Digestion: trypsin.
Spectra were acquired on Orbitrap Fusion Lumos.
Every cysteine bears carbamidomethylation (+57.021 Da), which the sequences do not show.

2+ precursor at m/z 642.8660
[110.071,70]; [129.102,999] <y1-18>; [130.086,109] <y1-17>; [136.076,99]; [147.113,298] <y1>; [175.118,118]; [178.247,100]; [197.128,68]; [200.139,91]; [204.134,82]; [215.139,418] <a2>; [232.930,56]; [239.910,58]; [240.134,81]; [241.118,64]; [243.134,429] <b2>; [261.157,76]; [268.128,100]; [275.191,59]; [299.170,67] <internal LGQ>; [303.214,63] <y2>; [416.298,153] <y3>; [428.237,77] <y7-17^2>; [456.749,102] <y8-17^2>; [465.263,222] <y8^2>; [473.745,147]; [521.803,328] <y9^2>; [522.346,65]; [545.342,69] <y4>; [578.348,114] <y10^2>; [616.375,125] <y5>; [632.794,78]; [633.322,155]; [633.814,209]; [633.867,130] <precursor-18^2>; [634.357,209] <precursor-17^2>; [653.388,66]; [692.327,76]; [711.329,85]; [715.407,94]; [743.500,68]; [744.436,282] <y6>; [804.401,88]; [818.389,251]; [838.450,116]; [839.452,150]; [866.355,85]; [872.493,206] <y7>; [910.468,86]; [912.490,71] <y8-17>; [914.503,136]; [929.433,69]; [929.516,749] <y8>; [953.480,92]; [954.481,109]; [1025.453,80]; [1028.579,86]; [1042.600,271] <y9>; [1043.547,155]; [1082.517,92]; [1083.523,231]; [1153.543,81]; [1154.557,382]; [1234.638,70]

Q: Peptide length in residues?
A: Peptide length = 11 residues.

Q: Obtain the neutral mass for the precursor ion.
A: With 1.00728 as the proton mass, (m/z − 1.00728) × 2 = 1283.717 Da.

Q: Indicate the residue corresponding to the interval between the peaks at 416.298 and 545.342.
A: A gap of 129.044 fits glutamate (E), residue mass 129.043.

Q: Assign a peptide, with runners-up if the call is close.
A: ELLGQQAELRK
Assignment confidence: 99%
Runners-up: n/a

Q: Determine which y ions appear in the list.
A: y1, y2, y3, y4, y5, y6, y7, y8, y9 and y10.

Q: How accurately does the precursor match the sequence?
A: theoretical_mz=642.8672; error=-1.8 ppm.

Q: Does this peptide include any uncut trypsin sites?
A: The enzyme failed to cut after R10, giving a count of 1.

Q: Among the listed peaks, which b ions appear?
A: b2.